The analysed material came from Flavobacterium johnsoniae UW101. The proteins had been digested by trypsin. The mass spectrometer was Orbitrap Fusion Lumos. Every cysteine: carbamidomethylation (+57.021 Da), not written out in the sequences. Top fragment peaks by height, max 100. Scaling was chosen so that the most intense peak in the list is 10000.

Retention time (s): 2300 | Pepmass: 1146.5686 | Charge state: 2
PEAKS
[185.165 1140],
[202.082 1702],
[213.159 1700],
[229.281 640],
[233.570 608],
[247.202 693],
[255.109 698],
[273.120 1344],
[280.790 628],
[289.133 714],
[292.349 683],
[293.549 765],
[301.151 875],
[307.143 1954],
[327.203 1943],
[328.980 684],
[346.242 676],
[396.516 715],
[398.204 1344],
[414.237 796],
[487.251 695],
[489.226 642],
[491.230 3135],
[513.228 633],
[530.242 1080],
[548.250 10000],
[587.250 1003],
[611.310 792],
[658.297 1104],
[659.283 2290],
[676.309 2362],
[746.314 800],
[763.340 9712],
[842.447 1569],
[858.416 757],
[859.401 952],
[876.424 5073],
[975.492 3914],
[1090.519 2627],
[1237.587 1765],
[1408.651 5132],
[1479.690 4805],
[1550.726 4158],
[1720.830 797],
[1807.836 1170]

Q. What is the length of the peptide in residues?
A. It contains 23 residues.

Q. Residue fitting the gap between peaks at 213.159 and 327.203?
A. Between the peaks lies a gap of 114.044, matching asparagine (N), for which the residue mass is 114.043.

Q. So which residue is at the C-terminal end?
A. Lysine (K).

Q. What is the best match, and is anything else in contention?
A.
* IVNSASGLAAGNFDVLSQGPSCK (high)

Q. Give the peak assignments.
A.
m/z 185.17: a2
m/z 202.08: int(NS)
m/z 213.16: b2
m/z 255.11: int(NSA-H2O)
m/z 273.12: int(NSA)
m/z 289.13: y2-H2O
m/z 301.15: int(VNS)
m/z 307.14: y2
m/z 327.20: b3
m/z 414.24: b4
m/z 491.23: y4
m/z 530.24: y5-H2O
m/z 548.25: y5
m/z 611.31: b7-H2O
m/z 658.30: y6-H2O
m/z 659.28: y6-NH3
m/z 676.31: y6
m/z 746.31: y7-NH3
m/z 763.34: y7
m/z 858.42: y8-H2O
m/z 859.40: y8-NH3
m/z 876.42: y8
m/z 975.49: y9
m/z 1090.52: y10
m/z 1237.59: y11
m/z 1408.65: y13
m/z 1479.69: y14
m/z 1550.73: y15
m/z 1720.83: y17